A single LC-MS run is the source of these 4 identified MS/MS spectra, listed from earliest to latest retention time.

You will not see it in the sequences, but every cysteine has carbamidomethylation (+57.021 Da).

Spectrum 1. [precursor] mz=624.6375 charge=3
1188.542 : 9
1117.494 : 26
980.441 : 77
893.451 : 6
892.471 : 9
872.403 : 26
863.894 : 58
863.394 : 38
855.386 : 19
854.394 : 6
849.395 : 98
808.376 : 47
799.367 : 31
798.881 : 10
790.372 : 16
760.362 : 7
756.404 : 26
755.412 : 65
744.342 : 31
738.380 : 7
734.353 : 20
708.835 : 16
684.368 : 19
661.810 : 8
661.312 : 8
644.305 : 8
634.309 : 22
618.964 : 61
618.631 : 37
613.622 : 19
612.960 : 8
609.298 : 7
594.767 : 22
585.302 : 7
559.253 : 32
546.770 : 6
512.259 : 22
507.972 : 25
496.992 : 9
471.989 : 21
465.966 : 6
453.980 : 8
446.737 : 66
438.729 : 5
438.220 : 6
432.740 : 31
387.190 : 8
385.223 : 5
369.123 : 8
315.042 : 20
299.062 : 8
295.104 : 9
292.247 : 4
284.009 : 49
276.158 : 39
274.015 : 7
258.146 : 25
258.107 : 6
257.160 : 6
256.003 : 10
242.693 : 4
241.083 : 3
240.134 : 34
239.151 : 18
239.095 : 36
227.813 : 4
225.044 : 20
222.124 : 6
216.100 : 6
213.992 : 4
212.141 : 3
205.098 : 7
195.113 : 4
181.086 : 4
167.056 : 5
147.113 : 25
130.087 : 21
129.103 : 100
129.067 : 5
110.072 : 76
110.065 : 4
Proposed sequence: KQQAEVAHMSQTQEEK (99%)
Source protein: Phakinin (BFSP2, Q13515)
Observed mass: 1870.891 Da
Order not shown by the fragments: S10-Q11, T12-Q13
Assignments:
110.072 immonium H
129.103 y1-H2O
130.087 y1-NH3
147.113 y1
216.100 SQ internal
239.151 b2-H2O
240.134 b2-NH3
257.160 b2
258.107 QE internal
258.146 y2-H2O
276.158 y2
385.223 b3
387.190 y3-H2O
438.220 b8-NH3^2
446.737 b8^2
512.259 b9^2
546.770 b10-H2O^2
559.253 y9^2
585.302 b5
594.767 y10^2
618.631 parent-H2O^3
618.964 parent-NH3^3
634.309 y5
644.305 y11^2
661.312 b12-H2O^2
661.810 b12-NH3^2
684.368 b6
708.835 y12^2
734.353 b13^2
738.380 b7-NH3
744.342 y13^2
755.412 b7
790.372 b14-NH3^2
798.881 b14^2
799.367 y14-H2O^2
808.376 y14^2
849.395 y7
854.394 b15-H2O^2
863.394 b15^2
863.894 y15-NH3^2
872.403 y15^2
892.471 b8
980.441 y8
1117.494 y9
1188.542 y10

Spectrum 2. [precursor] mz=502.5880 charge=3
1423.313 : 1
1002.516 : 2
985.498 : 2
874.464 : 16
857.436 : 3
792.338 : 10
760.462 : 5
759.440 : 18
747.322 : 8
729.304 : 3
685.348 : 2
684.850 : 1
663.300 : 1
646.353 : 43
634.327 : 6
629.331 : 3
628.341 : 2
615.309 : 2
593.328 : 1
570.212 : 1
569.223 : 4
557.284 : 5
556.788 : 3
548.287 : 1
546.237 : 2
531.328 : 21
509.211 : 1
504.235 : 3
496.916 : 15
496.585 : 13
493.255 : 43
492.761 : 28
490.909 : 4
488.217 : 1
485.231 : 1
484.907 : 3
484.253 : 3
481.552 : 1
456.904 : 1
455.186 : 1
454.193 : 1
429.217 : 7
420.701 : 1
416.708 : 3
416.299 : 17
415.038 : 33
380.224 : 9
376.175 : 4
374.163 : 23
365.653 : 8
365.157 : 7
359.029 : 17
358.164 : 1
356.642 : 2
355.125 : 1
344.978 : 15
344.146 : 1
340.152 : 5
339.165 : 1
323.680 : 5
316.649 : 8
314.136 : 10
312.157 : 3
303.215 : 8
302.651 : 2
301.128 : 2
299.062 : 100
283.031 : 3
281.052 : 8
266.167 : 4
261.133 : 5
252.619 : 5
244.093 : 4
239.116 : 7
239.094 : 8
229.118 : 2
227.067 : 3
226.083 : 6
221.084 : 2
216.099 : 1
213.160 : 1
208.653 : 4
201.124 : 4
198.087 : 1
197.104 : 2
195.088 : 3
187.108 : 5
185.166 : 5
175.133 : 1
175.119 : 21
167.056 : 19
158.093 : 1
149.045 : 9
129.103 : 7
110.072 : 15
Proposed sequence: HTHQQDIDDLKR (99%)
Source protein: Protein max (MAX, P61244)
Observed mass: 1504.742 Da
Order not shown by the fragments: none
Assignments:
110.072 immonium H
158.093 y1-NH3
175.119 y1
201.124 DI-CO internal
208.653 y3^2
216.099 QD-CO internal
229.118 DI internal
239.116 b2
244.093 QD internal
252.619 b4^2
266.167 y4^2
303.215 y2
316.649 b5^2
323.680 y5^2
344.146 DID internal
358.164 b3-H2O
365.157 b6-H2O^2
365.653 b6-NH3^2
374.163 b6^2
376.175 b3
380.224 y6^2
416.299 y3
456.904 y11^3
488.217 b8^2
492.761 y8-H2O^2
493.255 y8-NH3^2
496.585 parent-H2O^3
496.916 parent-NH3^3
504.235 b4
509.211 HQQD internal
531.328 y4
556.788 y9-H2O^2
557.284 y9-NH3^2
628.341 y5-H2O
629.331 y5-NH3
634.327 y10^2
646.353 y5
684.850 y11^2
685.348 y11^2 13C
729.304 b6-H2O
747.322 b6
759.440 y6
857.436 y7-NH3
874.464 y7
985.498 y8-NH3
1002.516 y8

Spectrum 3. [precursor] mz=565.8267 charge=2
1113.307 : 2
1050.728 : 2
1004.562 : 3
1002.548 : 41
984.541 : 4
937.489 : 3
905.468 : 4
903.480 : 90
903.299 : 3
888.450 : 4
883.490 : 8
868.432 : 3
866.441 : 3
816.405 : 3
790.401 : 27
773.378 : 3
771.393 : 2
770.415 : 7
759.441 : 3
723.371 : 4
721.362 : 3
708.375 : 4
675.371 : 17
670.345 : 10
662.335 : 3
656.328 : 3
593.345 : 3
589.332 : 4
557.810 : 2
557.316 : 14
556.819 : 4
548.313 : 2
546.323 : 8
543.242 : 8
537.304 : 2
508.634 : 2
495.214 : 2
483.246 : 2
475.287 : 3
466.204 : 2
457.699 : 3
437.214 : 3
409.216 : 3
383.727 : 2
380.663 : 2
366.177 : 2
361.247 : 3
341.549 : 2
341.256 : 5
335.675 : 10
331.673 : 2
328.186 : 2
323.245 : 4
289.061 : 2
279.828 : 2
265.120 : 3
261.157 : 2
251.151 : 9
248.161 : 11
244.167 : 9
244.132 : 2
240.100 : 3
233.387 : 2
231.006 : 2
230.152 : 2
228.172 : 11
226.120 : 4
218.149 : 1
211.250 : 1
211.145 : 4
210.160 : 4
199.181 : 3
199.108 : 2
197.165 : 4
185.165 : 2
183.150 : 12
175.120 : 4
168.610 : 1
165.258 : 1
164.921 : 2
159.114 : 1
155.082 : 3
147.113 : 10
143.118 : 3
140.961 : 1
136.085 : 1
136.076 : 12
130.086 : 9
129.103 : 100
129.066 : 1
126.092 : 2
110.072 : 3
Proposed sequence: KVIDEANLTK (99%)
Source protein: Phakinin (BFSP2, Q13515)
Observed mass: 1129.639 Da
Order not shown by the fragments: none
Assignments:
129.103 y1-H2O
130.086 y1-NH3
147.113 y1
210.160 b2-H2O
211.145 b2-NH3
228.172 b2
230.152 y2-H2O
248.161 y2
323.245 b3-H2O
328.186 VID internal
341.256 b3
361.247 y3
475.287 y4
546.323 y5
556.819 parent-H2O^2
557.316 parent-NH3^2
675.371 y6
770.415 b7
773.378 y7-NH3
790.401 y7
883.490 b8
903.480 y8
984.541 b9
1002.548 y9

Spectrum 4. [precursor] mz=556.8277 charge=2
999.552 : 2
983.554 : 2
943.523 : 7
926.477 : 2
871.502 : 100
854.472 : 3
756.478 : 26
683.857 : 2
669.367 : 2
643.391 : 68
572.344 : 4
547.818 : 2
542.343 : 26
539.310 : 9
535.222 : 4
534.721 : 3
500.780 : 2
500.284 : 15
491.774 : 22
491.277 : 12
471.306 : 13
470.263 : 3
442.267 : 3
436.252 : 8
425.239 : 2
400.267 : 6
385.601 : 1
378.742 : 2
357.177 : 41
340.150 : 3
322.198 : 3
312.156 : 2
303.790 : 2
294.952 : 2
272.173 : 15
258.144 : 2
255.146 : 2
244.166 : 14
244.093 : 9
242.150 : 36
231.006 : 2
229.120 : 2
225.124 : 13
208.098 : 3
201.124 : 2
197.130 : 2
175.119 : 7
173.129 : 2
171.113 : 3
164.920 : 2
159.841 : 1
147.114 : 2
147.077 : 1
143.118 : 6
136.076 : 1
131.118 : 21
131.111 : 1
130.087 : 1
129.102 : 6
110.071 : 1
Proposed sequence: LQDITAAKPR (99%)
Source protein: Filensin (BFSP1, Q12934)
Observed mass: 1111.641 Da
Order not shown by the fragments: none
Assignments:
175.119 y1
201.124 DI-CO internal
225.124 b2-NH3
229.120 DI internal
242.150 b2
244.093 QD internal
255.146 y2-NH3
272.173 y2
322.198 y6^2
340.150 b3-NH3
357.177 b3
378.742 y7^2
400.267 y3
436.252 y8^2
442.267 a4
470.263 b4
471.306 y4
491.277 y9-H2O^2
491.774 y9-NH3^2
500.284 y9^2
542.343 y5
547.818 parent-H2O^2
643.391 y6
756.478 y7
854.472 y8-NH3
871.502 y8
999.552 y9

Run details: The sample analysed here came from Homo sapiens. Ion dissociation was performed by HCD.